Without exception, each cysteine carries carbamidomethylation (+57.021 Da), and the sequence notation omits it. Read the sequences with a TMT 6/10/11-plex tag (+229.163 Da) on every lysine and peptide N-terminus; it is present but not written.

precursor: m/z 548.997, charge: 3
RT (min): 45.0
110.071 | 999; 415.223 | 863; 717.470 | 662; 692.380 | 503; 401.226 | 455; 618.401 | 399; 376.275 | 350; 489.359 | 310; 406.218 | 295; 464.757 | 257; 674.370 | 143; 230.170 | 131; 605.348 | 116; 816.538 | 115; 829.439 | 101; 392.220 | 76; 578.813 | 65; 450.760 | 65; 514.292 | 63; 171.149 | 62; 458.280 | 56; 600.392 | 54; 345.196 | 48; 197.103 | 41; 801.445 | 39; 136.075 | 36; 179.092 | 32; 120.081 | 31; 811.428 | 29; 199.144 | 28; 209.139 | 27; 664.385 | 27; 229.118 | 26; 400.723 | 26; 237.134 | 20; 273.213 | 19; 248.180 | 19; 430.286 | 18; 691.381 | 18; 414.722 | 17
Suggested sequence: DIFSHVVELK
Estimated confidence: 0.99
Mods: only the fixed ones; Theoretical neutral mass: 1643.9652 Da; Bonds covered: 9 of 9; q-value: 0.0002; Protein match: ABC transporter ATP-binding protein (livF, A0A6P1ZLG7); Protein positions: 177-186; Organism: Oceanidesulfovibrio marinus; Neutral mass: 1643.969 Da
Fragment annotation: {"110.07": "immonium H", "120.08": "immonium F", "171.15": "internal VV-CO", "199.14": "internal VV", "209.14": "internal HV-CO", "229.12": "internal VE", "230.17": "whole tag", "237.13": "internal HV", "345.20": "b1", "376.28": "y1", "406.22": "b5-H2O^2", "415.22": "b5^2", "430.29": "a2", "458.28": "b2", "464.76": "b6^2", "489.36": "y2", "514.29": "b7^2", "578.81": "b8^2", "600.39": "y3-H2O", "605.35": "b3", "618.40": "y3", "664.39": "a4", "674.37": "b4-H2O", "692.38": "b4", "717.47": "y4", "801.45": "a5", "811.43": "b5-H2O", "816.54": "y5", "829.44": "b5"}

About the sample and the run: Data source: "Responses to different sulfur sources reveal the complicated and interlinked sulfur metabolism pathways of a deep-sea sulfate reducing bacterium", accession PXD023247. Biological source: Oceanidesulfovibrio marinus. Conditions of this sample: run type: fraction series; strain: CS1; material: cells. Digest: trypsin. MS/MS on Q Exactive Plus, fragmentation by HCD.